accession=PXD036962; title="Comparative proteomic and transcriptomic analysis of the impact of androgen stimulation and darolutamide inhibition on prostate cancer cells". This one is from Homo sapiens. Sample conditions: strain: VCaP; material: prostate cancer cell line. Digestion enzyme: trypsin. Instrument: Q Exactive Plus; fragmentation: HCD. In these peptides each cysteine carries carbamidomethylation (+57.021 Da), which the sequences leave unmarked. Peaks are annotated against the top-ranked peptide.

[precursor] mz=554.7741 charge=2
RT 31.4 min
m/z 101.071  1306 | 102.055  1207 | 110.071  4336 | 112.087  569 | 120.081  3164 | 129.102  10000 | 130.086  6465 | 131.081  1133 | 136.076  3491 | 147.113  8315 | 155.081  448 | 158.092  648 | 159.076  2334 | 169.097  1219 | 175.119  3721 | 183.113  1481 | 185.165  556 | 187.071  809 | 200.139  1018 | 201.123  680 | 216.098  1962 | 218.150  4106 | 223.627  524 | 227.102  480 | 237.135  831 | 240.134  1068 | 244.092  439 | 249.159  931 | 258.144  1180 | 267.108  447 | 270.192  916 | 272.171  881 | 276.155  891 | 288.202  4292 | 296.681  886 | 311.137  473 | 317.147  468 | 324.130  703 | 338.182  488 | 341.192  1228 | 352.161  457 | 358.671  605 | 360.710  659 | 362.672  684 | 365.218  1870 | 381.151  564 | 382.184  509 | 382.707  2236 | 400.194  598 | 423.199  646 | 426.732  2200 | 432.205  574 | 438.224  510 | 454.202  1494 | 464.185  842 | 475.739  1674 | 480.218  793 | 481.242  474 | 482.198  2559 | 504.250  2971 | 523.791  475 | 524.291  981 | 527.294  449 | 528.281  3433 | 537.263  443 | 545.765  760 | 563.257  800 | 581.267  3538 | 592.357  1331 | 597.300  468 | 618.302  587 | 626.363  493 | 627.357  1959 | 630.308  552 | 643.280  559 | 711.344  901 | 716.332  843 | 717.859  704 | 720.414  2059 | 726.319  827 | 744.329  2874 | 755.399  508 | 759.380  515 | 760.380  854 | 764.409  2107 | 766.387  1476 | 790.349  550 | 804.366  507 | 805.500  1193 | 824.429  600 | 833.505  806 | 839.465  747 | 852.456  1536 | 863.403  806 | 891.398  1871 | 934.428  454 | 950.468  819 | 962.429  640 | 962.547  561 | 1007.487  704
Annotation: y1 147.113 | y2 218.150 | y3 365.218 | y4 528.281 | y6 764.409 | y6^2 382.707 | y8 950.468 | y8^2 475.739 | y9 1007.487 | y9^2 504.250 | b2 159.076 | b3 216.098 | b5 482.198 | b6 581.267 | b7 744.329 | b8 891.398 | b9 962.429 | y1-H2O 129.102 | y1-NH3 130.086 | y2-H2O 200.139 | y2-NH3 201.123 | y7-H2O^2 438.224 | b5-H2O 464.185 | b6-H2O 563.257 | b7-H2O 726.319 | a2 131.081 | a5 454.202 | a7 716.332 | a8 863.403 | precursor-H2O^2 545.765 | int. GE 187.071 | int. HV 237.135 | int. GGE 244.092 | int. EH 267.108 | int. YF 311.137 | int. GEH 324.130 | int. GGEH 381.151 | int. GEHV 423.199 | int. VYFA 481.242 | Imm-E 102.055 | Imm-H 110.071 | Imm-F 120.081 | Imm-Y 136.076
Top hit: TGGEHVYFAK 99%
Elemental formula: C51H73N13O15
Calculated mass: 1107.5349 Da
Intensity explained: 62%
From protein: THO complex subunit 1 (THOC1, Q96FV9)
Species: Homo sapiens
Order not fixed by the main ion series: none